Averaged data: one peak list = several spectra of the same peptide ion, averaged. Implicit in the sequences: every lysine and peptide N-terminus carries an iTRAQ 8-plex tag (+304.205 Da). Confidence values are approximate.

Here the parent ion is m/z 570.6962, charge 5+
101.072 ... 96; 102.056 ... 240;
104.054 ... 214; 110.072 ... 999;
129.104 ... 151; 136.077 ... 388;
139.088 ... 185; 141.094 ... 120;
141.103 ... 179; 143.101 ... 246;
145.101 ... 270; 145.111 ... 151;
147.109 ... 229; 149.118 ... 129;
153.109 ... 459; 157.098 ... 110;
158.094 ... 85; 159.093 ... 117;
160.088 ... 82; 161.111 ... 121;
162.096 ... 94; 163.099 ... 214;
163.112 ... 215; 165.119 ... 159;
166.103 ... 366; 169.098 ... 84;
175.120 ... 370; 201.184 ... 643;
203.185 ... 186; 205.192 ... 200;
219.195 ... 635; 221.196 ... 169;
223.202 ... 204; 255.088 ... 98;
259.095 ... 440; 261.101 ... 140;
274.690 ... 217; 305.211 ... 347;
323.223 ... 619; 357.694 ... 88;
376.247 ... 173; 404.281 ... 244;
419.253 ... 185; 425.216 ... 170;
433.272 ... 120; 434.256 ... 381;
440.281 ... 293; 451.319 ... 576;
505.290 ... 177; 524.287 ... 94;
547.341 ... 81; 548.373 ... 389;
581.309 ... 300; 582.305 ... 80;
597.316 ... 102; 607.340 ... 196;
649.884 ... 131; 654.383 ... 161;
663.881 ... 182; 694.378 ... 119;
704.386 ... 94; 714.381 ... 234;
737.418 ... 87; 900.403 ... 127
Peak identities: 104.054 is imm M, 110.072 is imm H, 136.077 is imm Y, 158.094 is y1-NH3, 175.120 is y1, 305.211 is cleaved tag, 419.253 is b1, 425.216 is y3, 524.287 is y4, 581.309 is y5, 582.305 is y5 iso1, 694.378 is y6, 704.386 is b4
Candidates, best first:
1. NIGDAHTIGTRPDN[Deamidated]GMLSLGVSYR (confidence 0.90)
Mods: deamidation on N14; Formula: C114[13C]7H197N36[15N]O40S; Calculated mass: 2848.4444 Da; Intensity explained: 23%; Backbone bonds with an ion: 7 of 23; Taxon: Escherichia coli

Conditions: The sample was prepared from Escherichia coli. The spectra were recorded with HCD fragmentation.